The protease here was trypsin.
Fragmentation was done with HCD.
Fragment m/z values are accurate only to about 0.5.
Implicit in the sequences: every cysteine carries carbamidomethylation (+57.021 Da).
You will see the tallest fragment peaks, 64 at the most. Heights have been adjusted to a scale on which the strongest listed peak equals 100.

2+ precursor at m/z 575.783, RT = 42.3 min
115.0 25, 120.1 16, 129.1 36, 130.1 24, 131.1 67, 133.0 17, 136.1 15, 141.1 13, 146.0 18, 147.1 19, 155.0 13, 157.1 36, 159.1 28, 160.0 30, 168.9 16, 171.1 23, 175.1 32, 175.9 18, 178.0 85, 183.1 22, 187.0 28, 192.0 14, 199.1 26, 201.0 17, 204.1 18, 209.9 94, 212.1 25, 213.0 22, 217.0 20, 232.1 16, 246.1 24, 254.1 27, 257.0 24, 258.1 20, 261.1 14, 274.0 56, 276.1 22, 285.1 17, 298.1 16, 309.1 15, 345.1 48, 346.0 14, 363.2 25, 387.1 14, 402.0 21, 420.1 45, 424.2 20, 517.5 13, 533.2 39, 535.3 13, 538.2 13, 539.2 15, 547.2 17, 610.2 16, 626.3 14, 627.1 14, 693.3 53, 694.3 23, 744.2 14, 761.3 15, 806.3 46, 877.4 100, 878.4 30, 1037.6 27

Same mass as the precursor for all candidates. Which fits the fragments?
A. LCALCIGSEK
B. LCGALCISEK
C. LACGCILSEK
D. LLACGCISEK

A, sequence LCALCIGSEK.

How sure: 99%
Annotation:
129.1	y1-H2O
147.1	y1
246.1	a2
274.0	b2
276.1	y2
345.1	b3
363.2	y3
420.1	y4
533.2	y5
693.3	y6
694.3	y6 iso1
806.3	y7
877.4	y8
878.4	y8 iso1
1037.6	y9